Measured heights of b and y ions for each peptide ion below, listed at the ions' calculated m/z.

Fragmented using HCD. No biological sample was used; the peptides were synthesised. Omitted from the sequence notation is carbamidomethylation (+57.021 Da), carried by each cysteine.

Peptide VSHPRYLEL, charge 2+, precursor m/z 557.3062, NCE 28
132.102	5	y1
187.108	4	b2
261.145	2	y2
324.167	23	b3
370.696	2	b6(2+)
374.229	1	y3
395.727	1	y6(2+)
427.238	6	b7(2+)
464.256	63	y7(2+)
491.759	24	b8(2+)
507.772	22	y8(2+)
537.292	1	y4
577.320	2	b5
693.393	2	y5
740.384	2	b6
790.446	100	y6
853.468	7	b7
927.505	10	y7
982.510	7	b8
1014.537	4	y8

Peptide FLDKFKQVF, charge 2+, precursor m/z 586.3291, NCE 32
166.086	94	y1
261.158	65	y4(2+)
261.160	65	b2
265.155	52	y2
376.187	35	b3
390.226	9	b6(2+)
393.213	14	y3
398.739	23	y6(2+)
454.255	54	b7(2+)
456.253	23	y7(2+)
503.790	61	b8(2+)
504.282	67	b4
512.795	35	y8(2+)
521.308	33	y4
651.350	51	b5
668.377	38	y5
779.445	53	b6
796.472	42	y6
907.504	47	b7
911.499	100	y7
1006.572	14	b8
1024.583	15	y8

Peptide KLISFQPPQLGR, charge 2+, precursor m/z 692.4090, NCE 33
175.119	4	y1
232.140	4	y2
242.186	9	b2
334.198	3	y6(2+)
345.224	3	y3
355.270	15	b3
442.302	4	b4
473.283	1	y4
570.336	9	y5
571.819	1	y10(2+)
589.371	7	b5
628.362	1	y11(2+)
667.389	100	y6
717.429	12	b6
795.447	18	y7
814.482	1	b7
942.516	20	y8
1029.548	55	y9
1142.632	38	y10
1255.716	13	y11

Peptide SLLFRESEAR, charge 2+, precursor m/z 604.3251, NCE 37
175.119	42	y1
201.123	46	b2
246.156	100	y2
314.207	14	b3
374.191	2	y6(2+)
375.199	3	y3
447.725	4	y7(2+)
461.276	1	b4
462.231	15	y4
504.267	5	y8(2+)
560.809	2	y9(2+)
591.273	20	y5
617.377	7	b5
746.420	5	b6
833.452	7	b7
894.443	1	y7
962.494	42	b8
1007.527	1	y8
1033.531	8	b9